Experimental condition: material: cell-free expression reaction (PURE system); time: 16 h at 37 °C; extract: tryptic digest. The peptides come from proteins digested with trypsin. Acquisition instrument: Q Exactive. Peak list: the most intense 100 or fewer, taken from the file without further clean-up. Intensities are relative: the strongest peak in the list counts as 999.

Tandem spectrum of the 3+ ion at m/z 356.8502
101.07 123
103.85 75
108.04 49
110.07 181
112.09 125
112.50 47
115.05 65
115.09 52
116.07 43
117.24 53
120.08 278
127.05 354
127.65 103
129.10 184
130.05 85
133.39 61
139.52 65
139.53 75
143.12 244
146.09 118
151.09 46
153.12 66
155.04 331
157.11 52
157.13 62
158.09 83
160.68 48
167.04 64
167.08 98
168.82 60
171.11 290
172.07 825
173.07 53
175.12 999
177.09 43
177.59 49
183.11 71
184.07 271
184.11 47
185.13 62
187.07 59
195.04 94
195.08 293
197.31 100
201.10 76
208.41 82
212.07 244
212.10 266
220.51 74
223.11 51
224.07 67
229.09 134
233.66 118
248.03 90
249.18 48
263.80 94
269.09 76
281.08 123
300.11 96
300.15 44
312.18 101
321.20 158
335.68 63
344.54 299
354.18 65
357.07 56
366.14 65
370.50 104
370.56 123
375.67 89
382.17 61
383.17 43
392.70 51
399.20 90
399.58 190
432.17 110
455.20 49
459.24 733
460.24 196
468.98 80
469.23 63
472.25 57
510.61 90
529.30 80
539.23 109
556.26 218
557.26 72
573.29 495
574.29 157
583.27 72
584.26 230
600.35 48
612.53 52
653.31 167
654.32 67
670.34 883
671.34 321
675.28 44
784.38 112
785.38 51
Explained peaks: [(175.12, "y1"), (312.18, "y2"), (459.24, "y3"), (573.29, "y4"), (670.34, "y5"), (335.68, "y5^2+"), (784.38, "y6"), (392.70, "y6^2+"), (171.11, "b2"), (399.20, "b4"), (157.11, "y1-H2O"), (158.09, "y1-NH3"), (556.26, "y4-NH3"), (653.31, "y5-NH3"), (382.17, "b4-NH3"), (143.12, "a2"), (110.07, "imm. H"), (112.09, "imm. R-NH3"), (120.08, "imm. F"), (460.24, "y3 13C"), (557.26, "y4-NH3 13C"), (574.29, "y4 13C"), (654.32, "y5-NH3 13C"), (671.34, "y5 13C"), (785.38, "y6 13C")]
Candidate sequences:
1) LGNNPNFHR (firm)
Elemental formula: C46H69N17O13 | Explained intensity: 42% | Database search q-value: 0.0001 | From protein: Peptidyl-tRNA hydrolase (pth, P0A7D3) | Neutral mass: 1067.529 Da